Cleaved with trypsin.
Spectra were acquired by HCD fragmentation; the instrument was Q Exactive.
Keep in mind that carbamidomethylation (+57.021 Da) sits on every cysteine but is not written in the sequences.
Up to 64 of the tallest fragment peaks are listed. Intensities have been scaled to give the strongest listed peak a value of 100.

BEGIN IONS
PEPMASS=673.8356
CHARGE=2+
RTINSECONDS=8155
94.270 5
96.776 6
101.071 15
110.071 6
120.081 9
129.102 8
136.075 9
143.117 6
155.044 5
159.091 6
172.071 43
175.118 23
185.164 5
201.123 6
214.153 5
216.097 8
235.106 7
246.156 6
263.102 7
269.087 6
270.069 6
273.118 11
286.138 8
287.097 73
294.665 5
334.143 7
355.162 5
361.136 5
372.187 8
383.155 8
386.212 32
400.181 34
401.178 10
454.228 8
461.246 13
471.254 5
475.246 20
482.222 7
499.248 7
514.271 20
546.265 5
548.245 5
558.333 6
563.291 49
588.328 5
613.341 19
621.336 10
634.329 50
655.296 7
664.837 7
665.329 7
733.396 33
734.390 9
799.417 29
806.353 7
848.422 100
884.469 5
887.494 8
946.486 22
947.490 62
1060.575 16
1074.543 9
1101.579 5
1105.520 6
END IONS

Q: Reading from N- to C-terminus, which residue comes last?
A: Arginine (R)

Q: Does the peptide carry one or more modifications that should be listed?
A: Negative.

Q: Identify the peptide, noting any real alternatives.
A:
  NGDLVDVAPGYAR [0.99]

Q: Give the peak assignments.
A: 848.422 -> y8; 287.097 -> b3; 947.490 -> y9; 634.329 -> y6; 563.291 -> y5; 172.071 -> b2; 400.181 -> b4; 733.396 -> y7; 175.118 -> y1; 1060.575 -> y10; 136.075 -> imm Y; 372.187 -> a4; 286.138 -> GDL internal; 383.155 -> b4-NH3; 482.222 -> b5-NH3; 665.329 -> prec-NH3++; 664.837 -> prec-H2O++; 235.106 -> YA internal; 499.248 -> b5; 246.156 -> y2; 269.087 -> b3-H2O; 270.069 -> b3-NH3; 471.254 -> a5; 546.265 -> y5-NH3; 155.044 -> b2-NH3

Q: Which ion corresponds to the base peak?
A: The peak at m/z 848.422 belongs to y8, i.e. the last 8 residues (DVAPGYAR), charge 1+.

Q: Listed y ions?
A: y1, y2, y5, y6, y7, y8, y9 and y10.

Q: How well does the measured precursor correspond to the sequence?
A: The calculated m/z comes out at 673.8386, for an error of -4.4 ppm.

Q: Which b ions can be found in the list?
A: b2, b3, b4 and b5.